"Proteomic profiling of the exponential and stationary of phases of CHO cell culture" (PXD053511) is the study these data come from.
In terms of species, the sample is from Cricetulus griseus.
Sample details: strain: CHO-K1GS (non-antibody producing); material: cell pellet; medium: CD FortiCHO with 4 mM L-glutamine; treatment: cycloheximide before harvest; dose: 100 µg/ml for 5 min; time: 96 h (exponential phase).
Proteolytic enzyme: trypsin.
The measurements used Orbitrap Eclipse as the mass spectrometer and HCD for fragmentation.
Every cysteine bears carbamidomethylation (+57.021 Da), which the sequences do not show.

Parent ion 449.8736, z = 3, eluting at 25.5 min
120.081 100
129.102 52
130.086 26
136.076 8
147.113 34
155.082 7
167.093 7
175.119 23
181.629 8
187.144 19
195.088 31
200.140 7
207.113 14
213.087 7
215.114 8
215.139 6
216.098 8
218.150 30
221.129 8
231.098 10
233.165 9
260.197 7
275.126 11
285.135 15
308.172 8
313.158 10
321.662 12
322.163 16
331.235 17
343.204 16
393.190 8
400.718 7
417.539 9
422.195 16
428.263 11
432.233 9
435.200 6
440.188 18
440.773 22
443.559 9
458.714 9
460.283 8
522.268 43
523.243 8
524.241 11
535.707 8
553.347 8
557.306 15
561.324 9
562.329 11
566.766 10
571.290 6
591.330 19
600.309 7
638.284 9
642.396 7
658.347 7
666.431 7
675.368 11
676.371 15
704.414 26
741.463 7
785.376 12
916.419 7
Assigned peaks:
y1-H2O	129.10
y1-NH3	130.09
y1	147.11
y2	260.20
y7++	393.19
y8++	458.71
b10-H2O++	535.71
y7	785.38
y8	916.42
Putative peptide: QATMMGSHDELK - 0.90
Precursor mass error: +2.3 ppm
Intensity explained: 17%
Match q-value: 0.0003
Observed mass: 1346.599 Da
Residues whose order the peaks leave open: Q1-M4, G6-E10
Likely interfering peptide: RVSPLIGR (2+), giving y1 175.12, b5 553.35, y6 642.40, b6 666.43, y7 741.46